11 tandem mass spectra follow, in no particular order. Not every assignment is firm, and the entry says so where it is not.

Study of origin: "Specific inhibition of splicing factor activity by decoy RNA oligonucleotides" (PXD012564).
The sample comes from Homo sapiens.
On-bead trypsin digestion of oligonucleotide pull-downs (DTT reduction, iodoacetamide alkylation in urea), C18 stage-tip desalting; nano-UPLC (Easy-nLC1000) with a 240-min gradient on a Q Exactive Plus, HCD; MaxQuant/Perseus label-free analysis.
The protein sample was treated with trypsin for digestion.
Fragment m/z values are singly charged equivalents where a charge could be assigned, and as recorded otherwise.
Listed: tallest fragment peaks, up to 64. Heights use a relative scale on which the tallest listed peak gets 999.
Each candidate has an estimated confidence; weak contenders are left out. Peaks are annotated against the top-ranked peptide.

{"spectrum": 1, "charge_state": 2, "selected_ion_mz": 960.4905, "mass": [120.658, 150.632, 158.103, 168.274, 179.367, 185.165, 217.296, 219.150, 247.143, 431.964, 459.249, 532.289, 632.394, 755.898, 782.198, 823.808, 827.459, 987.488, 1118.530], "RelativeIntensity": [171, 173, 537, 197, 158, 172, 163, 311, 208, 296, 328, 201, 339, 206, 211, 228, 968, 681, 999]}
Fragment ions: y(5) (459.249); y(9) (827.459); y(10) +C(cam) (987.488); y(11) +M (1118.530); b(2) +FV (247.143); a(2) (219.150)
Best match: FVLSGANIMC(cam)PGLTSPGAK (fairly high)
Monoisotopic mass: 1918.9645 Da
Mass error: +1.0 ppm
Intensity explained: 53%

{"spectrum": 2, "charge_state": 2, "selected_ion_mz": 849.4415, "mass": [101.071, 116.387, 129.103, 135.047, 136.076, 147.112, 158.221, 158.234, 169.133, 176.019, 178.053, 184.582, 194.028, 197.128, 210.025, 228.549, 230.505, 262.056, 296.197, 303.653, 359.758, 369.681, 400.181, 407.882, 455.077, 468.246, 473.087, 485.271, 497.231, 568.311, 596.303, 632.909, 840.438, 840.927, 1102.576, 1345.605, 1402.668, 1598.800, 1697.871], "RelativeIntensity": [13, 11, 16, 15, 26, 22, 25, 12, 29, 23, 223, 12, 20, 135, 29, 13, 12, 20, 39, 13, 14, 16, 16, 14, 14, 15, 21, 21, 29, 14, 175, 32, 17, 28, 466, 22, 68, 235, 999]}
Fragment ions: y(1) +K (147.112); y(9) (1102.576); y(12) +GDQ (1402.668); y(14) +PV (1598.800); b(2) +VP (197.128); b(3) +V (296.197); b(5) +GD (468.246); b(6) +Q (596.303); y(1)-18 (129.103); a(2) (169.133); a(6) (568.311); prec-18^2 (840.438); prec-17^2 (840.927); prec (1697.871); int. VGDQ (400.181); int. PVGDQ (497.231); immonium Q (101.071); immonium Y (136.076)
Best match: VPVGDQPPDIEYQIK (fairly high)
Monoisotopic mass: 1696.8672 Da
Mass error: +0.7 ppm
Intensity explained: 80%

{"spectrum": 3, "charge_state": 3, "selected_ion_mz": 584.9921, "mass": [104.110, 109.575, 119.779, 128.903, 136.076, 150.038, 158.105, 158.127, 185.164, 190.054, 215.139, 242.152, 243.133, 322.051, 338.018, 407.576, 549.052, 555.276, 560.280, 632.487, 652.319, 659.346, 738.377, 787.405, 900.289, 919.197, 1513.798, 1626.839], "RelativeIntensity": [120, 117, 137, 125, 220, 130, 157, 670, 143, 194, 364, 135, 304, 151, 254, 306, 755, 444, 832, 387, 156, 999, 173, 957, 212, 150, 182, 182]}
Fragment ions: y(5) (560.280); y(6) +V (659.346); y(7) +Q (787.405); b(2) +LE (243.133); a(2) (215.139)
Best match: LEILQQQLQVANEAR (fairly high)
Monoisotopic mass: 1751.9530 Da
Mass error: +0.8 ppm
Intensity explained: 39%

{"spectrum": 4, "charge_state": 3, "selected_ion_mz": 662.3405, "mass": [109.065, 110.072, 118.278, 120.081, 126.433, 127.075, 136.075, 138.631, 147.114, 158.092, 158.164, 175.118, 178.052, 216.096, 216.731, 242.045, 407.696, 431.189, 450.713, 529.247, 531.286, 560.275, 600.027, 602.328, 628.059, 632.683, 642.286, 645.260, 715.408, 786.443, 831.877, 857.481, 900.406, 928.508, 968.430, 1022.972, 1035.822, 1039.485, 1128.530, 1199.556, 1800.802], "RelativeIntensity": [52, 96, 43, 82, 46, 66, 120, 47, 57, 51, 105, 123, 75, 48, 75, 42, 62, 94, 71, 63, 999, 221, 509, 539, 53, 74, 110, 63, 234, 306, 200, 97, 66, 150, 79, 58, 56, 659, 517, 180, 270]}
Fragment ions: y(1) +R (175.118); y(5) (531.286); y(6) +A (602.328); y(7) +L (715.408); y(8) +A (786.443); y(9) +A (857.481); y(10) +A (928.508); b(3) +SGA (216.096); b(6) +SGA (431.189); b(15) (1128.530); b(16) +A (1199.556); y(1)-17 (158.092); b(9)-18 (642.286); b(13)-18 (968.430); b(14)-18 (1039.485)
Best match: SGASGASAAPAASAAAALAPSATR (fairly high)
Monoisotopic mass: 1983.9974 Da
Mass error: +1.2 ppm
Intensity explained: 61%

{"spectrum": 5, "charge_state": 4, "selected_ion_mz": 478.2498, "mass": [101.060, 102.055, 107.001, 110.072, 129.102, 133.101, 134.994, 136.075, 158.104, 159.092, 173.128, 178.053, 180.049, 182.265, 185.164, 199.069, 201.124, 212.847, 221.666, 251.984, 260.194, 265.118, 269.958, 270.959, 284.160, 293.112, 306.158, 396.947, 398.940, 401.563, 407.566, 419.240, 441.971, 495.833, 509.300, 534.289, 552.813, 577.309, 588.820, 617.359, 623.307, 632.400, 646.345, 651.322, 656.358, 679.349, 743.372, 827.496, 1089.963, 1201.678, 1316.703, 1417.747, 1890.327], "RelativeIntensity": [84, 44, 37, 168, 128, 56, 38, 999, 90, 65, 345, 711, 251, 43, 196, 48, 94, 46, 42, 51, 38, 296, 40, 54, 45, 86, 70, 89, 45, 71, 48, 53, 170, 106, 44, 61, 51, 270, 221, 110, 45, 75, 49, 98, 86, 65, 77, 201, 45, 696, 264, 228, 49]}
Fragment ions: y(2) +LK (260.194); y(9)^2 (509.300); y(10)^2 +S (552.813); y(11) +P (1201.678); y(12) +D (1316.703); y(13) +T (1417.747); b(2) +YE (293.112); y(1)-18 (129.102); a(2) (265.118); immonium E (102.055); immonium Y (136.075)
Best match: YESLTDPSKLDSGKELK (fairly high)
Monoisotopic mass: 1908.9680 Da
Mass error: +1.1 ppm
Intensity explained: 38%

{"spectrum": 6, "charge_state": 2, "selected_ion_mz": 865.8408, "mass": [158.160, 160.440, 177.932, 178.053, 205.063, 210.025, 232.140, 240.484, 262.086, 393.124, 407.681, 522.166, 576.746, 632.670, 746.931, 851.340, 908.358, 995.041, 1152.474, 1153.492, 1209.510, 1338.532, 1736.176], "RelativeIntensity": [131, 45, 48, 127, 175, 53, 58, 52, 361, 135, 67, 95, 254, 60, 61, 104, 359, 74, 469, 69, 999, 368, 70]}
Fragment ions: y(2) +GR (232.140); y(8) (851.340); y(9) +G (908.358); y(11) +PF (1152.474); y(11)^2 (576.746); y(12) +G (1209.510); y(13) +E (1338.532); b(2) +M(ox)G (205.063); b(3) +G (262.086); b(4) +M (393.124); b(5) +E (522.166)
Best match: M(ox)GGMEGPFGGGMENMGR (high)
Monoisotopic mass: 1729.6681 Da
Mass error: -0.6 ppm
Intensity explained: 80%

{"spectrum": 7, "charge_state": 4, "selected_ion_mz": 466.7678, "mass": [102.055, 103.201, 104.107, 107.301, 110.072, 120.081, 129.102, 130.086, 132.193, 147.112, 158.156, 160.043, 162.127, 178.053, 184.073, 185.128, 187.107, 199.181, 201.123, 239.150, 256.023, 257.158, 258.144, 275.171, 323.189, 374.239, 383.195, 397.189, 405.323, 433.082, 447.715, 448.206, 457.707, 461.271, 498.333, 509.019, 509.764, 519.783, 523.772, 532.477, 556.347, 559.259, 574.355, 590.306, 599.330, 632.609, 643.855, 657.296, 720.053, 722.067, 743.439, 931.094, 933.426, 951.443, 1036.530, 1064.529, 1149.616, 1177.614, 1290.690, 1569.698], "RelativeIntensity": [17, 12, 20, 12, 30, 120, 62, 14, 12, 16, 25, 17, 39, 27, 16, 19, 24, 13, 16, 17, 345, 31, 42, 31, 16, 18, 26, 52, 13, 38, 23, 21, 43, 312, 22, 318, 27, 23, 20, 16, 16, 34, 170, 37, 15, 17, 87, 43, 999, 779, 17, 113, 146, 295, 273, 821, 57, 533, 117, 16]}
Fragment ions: y(1) +K (147.112); y(2) +Q (275.171); y(3) +V (374.239); y(4) +S (461.271); y(5) +L (574.355); b(4) (559.259); b(6)^2 +PH (397.189); b(7)^2 +T (447.715); b(8) +G (951.443); b(9) +L (1064.529); b(10) +L (1177.614); b(11) +L (1290.690); y(1)-18 (129.102); y(1)-17 (130.086); y(2)-18 (257.158); y(2)-17 (258.144); y(5)-18 (556.347); b(8)-18 (933.426); a(9) (1036.530); a(10) (1149.616); int. SV (187.107); int. LS (201.123); immonium E (102.055); immonium H (110.072)
Best match: C(cam)RIEPHTGLLLLSVQK (high)
Monoisotopic mass: 1863.0400 Da
Mass error: +1.1 ppm
Intensity explained: 48%

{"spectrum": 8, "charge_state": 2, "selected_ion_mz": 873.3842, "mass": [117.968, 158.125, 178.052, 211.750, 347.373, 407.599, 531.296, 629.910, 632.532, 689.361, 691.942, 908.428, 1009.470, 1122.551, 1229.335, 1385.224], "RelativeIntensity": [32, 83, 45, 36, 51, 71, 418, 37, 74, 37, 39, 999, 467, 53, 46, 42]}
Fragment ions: y(8) (908.428); y(9) +T (1009.470); y(10) +I (1122.551)
Best match: FDSNC(cam)ITPGTEFMAR (low)

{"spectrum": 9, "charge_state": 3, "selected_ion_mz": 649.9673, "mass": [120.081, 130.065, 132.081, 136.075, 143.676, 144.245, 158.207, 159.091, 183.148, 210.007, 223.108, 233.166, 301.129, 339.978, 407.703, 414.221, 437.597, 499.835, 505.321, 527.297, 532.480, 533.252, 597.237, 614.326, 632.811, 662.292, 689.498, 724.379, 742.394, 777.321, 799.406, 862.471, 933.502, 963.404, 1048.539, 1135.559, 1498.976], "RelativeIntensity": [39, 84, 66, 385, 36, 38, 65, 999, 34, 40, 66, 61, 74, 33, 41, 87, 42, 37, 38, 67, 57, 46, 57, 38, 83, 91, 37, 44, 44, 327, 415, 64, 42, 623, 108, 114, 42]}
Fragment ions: y(4) (533.252); y(5) +E (662.292); y(6) +D (777.321); y(7) +W (963.404); b(2) +HY (301.129); b(3) +L (414.221); b(4) +L (527.297); b(5) +S (614.326); b(6) +Q (742.394); b(7) +G (799.406); b(6)-18 (724.379); immonium Y (136.075); immonium W (159.091)
Best match: HYLLSQGWWDEEQEK (high)
Monoisotopic mass: 1946.8799 Da
Mass error: +0.1 ppm
Intensity explained: 71%

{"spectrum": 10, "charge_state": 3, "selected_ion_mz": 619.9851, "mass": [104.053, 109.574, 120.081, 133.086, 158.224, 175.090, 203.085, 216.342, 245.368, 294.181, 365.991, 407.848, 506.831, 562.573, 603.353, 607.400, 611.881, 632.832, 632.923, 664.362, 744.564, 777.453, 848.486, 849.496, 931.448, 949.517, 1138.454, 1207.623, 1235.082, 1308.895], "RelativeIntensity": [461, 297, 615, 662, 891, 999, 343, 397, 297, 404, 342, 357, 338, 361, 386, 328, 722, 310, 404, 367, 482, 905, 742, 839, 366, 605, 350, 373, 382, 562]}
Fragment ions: y(2) +FK (294.181); y(5) +QEL (664.362); y(6) +I (777.453); y(7) +A (848.486); y(8) +T (949.517); y(11) +GNS (1207.623); b(2) +MA (203.085); a(2) (175.090); immonium M (104.053); immonium F (120.081)
Best match: MASTFIGNSTAIQELFK (fairly high)
Monoisotopic mass: 1856.9342 Da
Mass error: -0.4 ppm
Intensity explained: 39%

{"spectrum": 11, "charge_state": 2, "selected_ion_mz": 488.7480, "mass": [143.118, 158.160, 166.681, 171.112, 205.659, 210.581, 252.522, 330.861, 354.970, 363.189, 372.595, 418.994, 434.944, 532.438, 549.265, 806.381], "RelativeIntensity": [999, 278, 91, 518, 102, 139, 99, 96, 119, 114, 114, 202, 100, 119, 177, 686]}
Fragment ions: y(3) +TDK (363.189); y(4) +W (549.265); y(6) +AW (806.381); b(2) +GI (171.112); a(2) (143.118)
Best match: GIAWWTDK (medium)